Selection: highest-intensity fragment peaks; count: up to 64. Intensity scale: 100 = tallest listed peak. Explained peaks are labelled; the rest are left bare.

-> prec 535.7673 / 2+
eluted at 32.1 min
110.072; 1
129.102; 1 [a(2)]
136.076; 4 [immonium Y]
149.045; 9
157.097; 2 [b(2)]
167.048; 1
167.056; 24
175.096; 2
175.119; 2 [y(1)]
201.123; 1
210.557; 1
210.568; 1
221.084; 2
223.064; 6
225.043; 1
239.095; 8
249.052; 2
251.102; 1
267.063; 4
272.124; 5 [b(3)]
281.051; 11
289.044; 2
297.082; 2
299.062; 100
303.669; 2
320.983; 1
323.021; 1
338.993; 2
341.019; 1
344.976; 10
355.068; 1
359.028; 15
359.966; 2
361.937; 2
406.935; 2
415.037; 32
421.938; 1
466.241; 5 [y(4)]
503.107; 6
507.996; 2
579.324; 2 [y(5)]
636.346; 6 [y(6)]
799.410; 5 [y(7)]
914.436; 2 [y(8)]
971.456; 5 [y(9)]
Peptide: VGDYGIGFSR
Match probability: 90%
PTMs: none
Elemental formula: C48H71N13O15
Share of listed intensity explained: 13%
Bond coverage: 7 of 9
From protein: Serine/threonine-protein kinase LMTK2 (Lmtk2, Q3TYD6)
Protein positions: 280-289
Neutral mass: 1069.520 Da

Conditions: The analysed material came from Mus musculus. The study asks how the Parkinson's disease gene PLA2G6 maintains ER-mitochondria contacts. To find its binding partners, PLA2G6 was immunoprecipitated from mouse N2a neuroblastoma cell lysates, with an IgG pull-down as negative control, and the bound proteins were identified by LC-MS/MS. Sample details: strain: N2a; material: cell lysate; treatment: PLA2G6 antibody pull-down; medium: DMEM with 10% fetal bovine serum; extract: co-immunoprecipitation, in-gel trypsin digest. Proteins were proteolysed with trypsin. Spectra from Q Exactive, fragmentation method HCD.